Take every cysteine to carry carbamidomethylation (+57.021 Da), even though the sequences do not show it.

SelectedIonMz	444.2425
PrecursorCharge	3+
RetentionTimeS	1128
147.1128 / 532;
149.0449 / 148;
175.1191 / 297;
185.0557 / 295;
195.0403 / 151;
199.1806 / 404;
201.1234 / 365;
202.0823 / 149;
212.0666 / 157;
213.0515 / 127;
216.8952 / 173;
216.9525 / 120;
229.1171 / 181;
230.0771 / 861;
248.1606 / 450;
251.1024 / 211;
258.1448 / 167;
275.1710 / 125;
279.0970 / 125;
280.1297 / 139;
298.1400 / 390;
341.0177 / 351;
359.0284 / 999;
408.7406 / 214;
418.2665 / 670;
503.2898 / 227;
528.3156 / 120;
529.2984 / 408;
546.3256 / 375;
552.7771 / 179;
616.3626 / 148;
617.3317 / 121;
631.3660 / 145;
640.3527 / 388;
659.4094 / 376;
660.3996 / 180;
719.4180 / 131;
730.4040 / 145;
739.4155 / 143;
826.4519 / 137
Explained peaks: 147.11 [y(1)]; 503.29 [y(4)]; 640.35 [y(5)]; 739.42 [y(6)]; 826.45 [y(7)]; 552.78 [y(9)^2]; 199.18 [a(2)]
Sequence: ILDYSVHAERK
ID confidence: 99%
Other possibilities: none found
Molecular formula: C59H95N17O18
Protein: Protein canopy homolog 4 (CNPY4, Q3SWX1)
Protein positions: 96-106
Observed mass: 1329.706 Da

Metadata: The biological material was derived from Bos taurus. Frozen pituitary tissue was bead-homogenised and the protein extracted, then digested with the PreOmics iST kit. Label-free LC-MS/MS used an M-Class UPLC coupled to a Q Exactive HF-X in random order. Proteins were quantified with MaxQuant. Sample details: material: anterior pituitary; time: 21 weeks of age. The protease used was trypsin. Spectra were acquired by HCD fragmentation.